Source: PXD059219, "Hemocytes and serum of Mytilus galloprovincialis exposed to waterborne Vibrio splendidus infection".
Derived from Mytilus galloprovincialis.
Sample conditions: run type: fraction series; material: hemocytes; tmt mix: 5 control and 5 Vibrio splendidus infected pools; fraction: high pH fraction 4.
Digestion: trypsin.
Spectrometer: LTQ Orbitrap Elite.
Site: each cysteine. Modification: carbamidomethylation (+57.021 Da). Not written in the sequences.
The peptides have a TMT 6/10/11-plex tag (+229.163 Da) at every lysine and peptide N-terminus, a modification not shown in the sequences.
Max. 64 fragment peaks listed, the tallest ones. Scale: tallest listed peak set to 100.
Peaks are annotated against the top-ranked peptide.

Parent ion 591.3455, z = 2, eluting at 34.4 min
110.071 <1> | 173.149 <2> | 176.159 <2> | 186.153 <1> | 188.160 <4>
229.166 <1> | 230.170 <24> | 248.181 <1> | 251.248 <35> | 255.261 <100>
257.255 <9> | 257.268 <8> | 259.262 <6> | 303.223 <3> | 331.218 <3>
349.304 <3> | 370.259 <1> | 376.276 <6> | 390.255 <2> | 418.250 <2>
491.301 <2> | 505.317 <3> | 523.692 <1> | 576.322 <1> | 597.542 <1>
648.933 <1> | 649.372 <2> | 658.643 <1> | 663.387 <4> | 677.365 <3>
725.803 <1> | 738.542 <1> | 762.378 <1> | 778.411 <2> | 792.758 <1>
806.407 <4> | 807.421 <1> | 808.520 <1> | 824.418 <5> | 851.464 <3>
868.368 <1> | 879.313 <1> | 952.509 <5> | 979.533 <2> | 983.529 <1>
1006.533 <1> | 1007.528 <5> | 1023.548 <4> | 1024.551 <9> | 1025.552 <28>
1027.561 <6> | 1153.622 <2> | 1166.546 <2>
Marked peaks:
- cleaved tag, 230.170
- a_1+, 303.223
- b_1+, 331.218
- y_1+, 376.276
- a_2+, 390.255
- b_2+, 418.250
- a_3+, 491.301
- y_2+, 505.317
- b_4+, 576.322
- a_5+, 649.372
- y_4+, 663.387
- b_5+, 677.365
- a_6+, 778.411
- b_6+, 806.407
- y_6+, 851.464
Leading candidate: TSTGTEK
Chance of being right: 90%
PTMs: only the fixed ones
Monoisotopic mass: 1180.6705 Da
Matched intensity: 20%
Protein match: Uncharacterized protein (MGAL_10B054671, A0A8B6E647)
Position in protein: 1979-1985
Organism: Mytilus galloprovincialis
Observed mass: 1180.676 Da